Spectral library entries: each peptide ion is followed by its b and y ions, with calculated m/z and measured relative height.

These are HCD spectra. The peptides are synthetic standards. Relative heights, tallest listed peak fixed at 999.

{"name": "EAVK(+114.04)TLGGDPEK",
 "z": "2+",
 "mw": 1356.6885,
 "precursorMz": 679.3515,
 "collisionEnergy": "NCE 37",
 "productMz": [373.208, 816.410, 602.278, 715.362, 201.087, 147.113, 1058.548, 276.155, 545.257, 488.235, 529.777, 1157.616, 300.155, 542.293, 579.312],
 "rel_int": [999, 460, 360, 260, 230, 140, 110, 90, 70, 50, 40, 30, 20, 20, 20],
 "ion": ["y3", "y8", "y6", "y7", "b2", "y1", "y9", "y2", "y5", "y4", "y9++", "y10", "b3", "b4", "y10++"]}

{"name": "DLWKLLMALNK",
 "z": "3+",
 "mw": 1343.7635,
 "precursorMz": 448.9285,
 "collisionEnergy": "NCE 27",
 "productMz": [558.834, 576.317, 445.277, 802.486, 656.377, 769.461, 689.401, 261.156, 374.240, 229.118, 465.794, 147.113, 543.293, 415.198, 288.662, 930.581],
 "rel_int": [999, 929, 909, 609, 599, 390, 380, 370, 360, 300, 270, 240, 180, 160, 120, 110],
 "ion": ["y9++", "y5", "y4", "y7", "b5", "b6", "y6", "y2", "y3", "b2", "y8++", "y1", "b4", "b3", "y5++", "y8"]}

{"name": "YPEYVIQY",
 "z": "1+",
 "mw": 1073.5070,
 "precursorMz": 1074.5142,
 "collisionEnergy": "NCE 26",
 "productMz": [652.298, 765.382, 893.440, 390.166, 553.229, 310.140, 261.123, 423.224, 911.451, 685.356],
 "rel_int": [999, 819, 589, 450, 360, 110, 100, 60, 60, 40],
 "ion": ["b5", "b6", "b7", "b3", "b4", "y2", "b2", "y3", "y7", "y5"]}

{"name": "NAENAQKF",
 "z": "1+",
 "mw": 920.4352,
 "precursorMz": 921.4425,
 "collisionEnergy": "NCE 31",
 "productMz": [500.210, 315.130, 186.087, 294.181, 429.173, 628.269, 607.320, 422.240, 736.362, 493.277],
 "rel_int": [999, 639, 539, 490, 320, 220, 180, 170, 170, 160],
 "ion": ["b5", "b3", "b2", "y2", "b4", "b6", "y5", "y3", "y6", "y4"]}

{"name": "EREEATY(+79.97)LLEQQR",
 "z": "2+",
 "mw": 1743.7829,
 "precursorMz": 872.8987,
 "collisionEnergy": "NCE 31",
 "productMz": [431.236, 1201.561, 808.377, 544.236, 175.119, 286.151, 1130.524, 560.279, 415.194, 1314.561, 303.178, 673.363, 786.447, 1185.519, 1029.476, 615.273, 1442.620, 1330.604, 1072.435, 959.351, 1459.646, 716.321],
 "rel_int": [999, 829, 739, 699, 689, 569, 529, 509, 420, 340, 330, 300, 290, 280, 250, 240, 210, 180, 100, 90, 90, 70],
 "ion": ["y3", "y9", "y12++", "b4", "y1", "b2", "y8", "y4", "b3", "b10", "y2", "y5", "y6", "b9", "y7", "b5", "b11", "y10", "b8", "b7", "y11", "b6"]}

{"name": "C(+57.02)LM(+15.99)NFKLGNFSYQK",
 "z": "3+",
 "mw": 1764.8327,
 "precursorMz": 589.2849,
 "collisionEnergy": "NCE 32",
 "productMz": [843.400, 525.267, 421.157, 956.484, 672.335, 147.113, 274.122, 786.378, 275.171, 438.235, 673.349, 810.364, 746.866, 923.448, 746.342],
 "rel_int": [999, 529, 500, 450, 430, 380, 360, 230, 200, 190, 190, 150, 100, 70, 60],
 "ion": ["y7", "y4", "b3", "y8", "y5", "y1", "b2", "y6", "y2", "y3", "y11++", "b6", "y12++", "b7", "b12++"]}

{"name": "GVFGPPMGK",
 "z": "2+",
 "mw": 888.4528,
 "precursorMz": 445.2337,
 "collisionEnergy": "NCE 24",
 "productMz": [733.370, 586.302, 529.280, 367.189, 157.097, 265.144, 304.166, 432.228, 361.187, 204.134, 147.113, 416.723, 686.333],
 "rel_int": [999, 689, 559, 549, 220, 220, 70, 70, 60, 30, 20, 20, 20],
 "ion": ["y7", "y6", "y5", "y7++", "b2", "y5++", "b3", "y4", "b4", "y2", "y1", "y8++", "b7"]}

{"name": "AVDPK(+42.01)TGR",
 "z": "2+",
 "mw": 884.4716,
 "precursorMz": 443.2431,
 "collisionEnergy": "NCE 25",
 "productMz": [600.346, 715.373, 300.677, 358.190, 171.113, 286.140, 333.188, 503.294, 383.193, 407.725, 232.140, 252.150],
 "rel_int": [999, 879, 809, 719, 460, 300, 70, 50, 30, 30, 20, 10],
 "ion": ["y5", "y6", "y5++", "y6++", "b2", "b3", "y3", "y4", "b4", "y7++", "y2", "y4++"]}

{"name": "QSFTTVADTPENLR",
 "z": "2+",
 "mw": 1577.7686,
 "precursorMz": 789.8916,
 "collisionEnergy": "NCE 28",
 "productMz": [915.453, 729.389, 628.341, 844.416, 1014.521, 1115.569, 1216.617, 216.098, 363.166, 1363.685, 464.214, 175.119, 402.246, 565.262, 664.330, 288.203, 1450.717, 682.346, 735.367, 850.394, 558.288, 951.442],
 "rel_int": [999, 480, 460, 410, 360, 270, 210, 200, 180, 120, 90, 60, 50, 50, 50, 30, 30, 20, 20, 20, 10, 10],
 "ion": ["y8", "y6", "y5", "y7", "y9", "y10", "y11", "b2", "b3", "y12", "b4", "y1", "y3", "b5", "b6", "y2", "y13", "y12++", "b7", "b8", "y10++", "b9"]}

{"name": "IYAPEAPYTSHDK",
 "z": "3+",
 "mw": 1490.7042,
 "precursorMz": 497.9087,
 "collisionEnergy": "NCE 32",
 "productMz": [847.394, 572.767, 918.432, 277.155, 587.278, 424.201, 750.342, 1047.474, 486.231, 399.199, 608.286, 348.192, 1144.527, 262.140, 459.719, 645.324, 574.287, 147.113, 294.143, 445.245, 524.241],
 "rel_int": [999, 699, 470, 460, 290, 250, 240, 220, 160, 110, 110, 100, 100, 90, 70, 70, 50, 40, 20, 20, 20],
 "ion": ["y7", "y10++", "y8", "b2", "y5", "y7++", "y6", "y9", "y4", "y3", "y11++", "b3", "y10", "y2", "y8++", "b6", "b5", "y1", "y5++", "b4", "y9++"]}

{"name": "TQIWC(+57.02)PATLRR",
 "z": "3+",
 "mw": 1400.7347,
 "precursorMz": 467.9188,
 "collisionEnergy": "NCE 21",
 "productMz": [586.821, 530.279, 230.114, 437.240, 343.198, 650.851, 357.224],
 "rel_int": [999, 420, 280, 60, 40, 30, 20],
 "ion": ["y9++", "y8++", "b2", "y7++", "b3", "y10++", "y6++"]}

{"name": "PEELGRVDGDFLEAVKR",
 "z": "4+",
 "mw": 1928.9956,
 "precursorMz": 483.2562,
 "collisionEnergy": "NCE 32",
 "productMz": [602.362, 534.751, 473.319, 608.286, 402.282, 227.103, 568.641, 175.119, 1068.496, 237.163, 611.655, 303.214, 715.446, 301.685, 356.145, 358.227, 787.936, 1215.564, 431.761, 575.299, 731.394, 525.626, 664.828, 682.352, 201.645, 448.727, 517.785, 729.349, 469.229, 477.238, 487.932, 526.251, 341.680, 624.833, 852.457, 862.515, 896.447, 489.274, 781.420],
 "rel_int": [999, 979, 779, 340, 280, 220, 220, 210, 210, 190, 190, 180, 140, 110, 100, 100, 100, 90, 80, 80, 80, 70, 50, 50, 40, 40, 40, 40, 30, 30, 30, 30, 20, 20, 20, 20, 20, 10, 10],
 "ion": ["y5", "b10++", "y4", "b11++", "y3", "b2", "y15+++", "y1", "b10", "y4++", "y16+++", "y2", "y6", "y5++", "b3", "y6++", "y14++", "b11", "y7++", "y10++", "y13++", "y14+++", "b12++", "b6", "y3++", "b8++", "y9++", "b13++", "b4", "b9++", "y13+++", "b5", "b6++", "y11++", "y15++", "y7", "b8", "y8++", "b7"]}

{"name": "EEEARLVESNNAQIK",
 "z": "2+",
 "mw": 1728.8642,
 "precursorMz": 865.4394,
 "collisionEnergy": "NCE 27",
 "productMz": [736.397, 1470.682, 260.197, 1583.766, 147.113, 1342.623, 735.845, 800.918, 671.875, 956.468, 774.410, 827.426, 792.387, 903.453, 636.297, 1271.586, 459.293, 388.255, 1043.500],
 "rel_int": [999, 984, 854, 782, 695, 666, 622, 608, 594, 579, 565, 550, 420, 391, 362, 319, 290, 275, 261],
 "ion": ["y13++", "b13", "y2", "b14", "y1", "b12", "b13++", "y14++", "y12++", "b8", "y7", "b7", "b14++", "y8", "b11++", "b11", "y4", "y3", "b9"]}

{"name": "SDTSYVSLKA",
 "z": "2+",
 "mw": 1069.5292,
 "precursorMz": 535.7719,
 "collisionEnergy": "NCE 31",
 "productMz": [203.066, 680.398, 868.477, 767.430, 218.150, 418.266, 517.334, 304.114, 331.234, 983.504, 434.742],
 "rel_int": [999, 739, 729, 719, 649, 649, 519, 290, 210, 100, 40],
 "ion": ["b2", "y6", "y8", "y7", "y2", "y4", "y5", "b3", "y3", "y9", "y8++"]}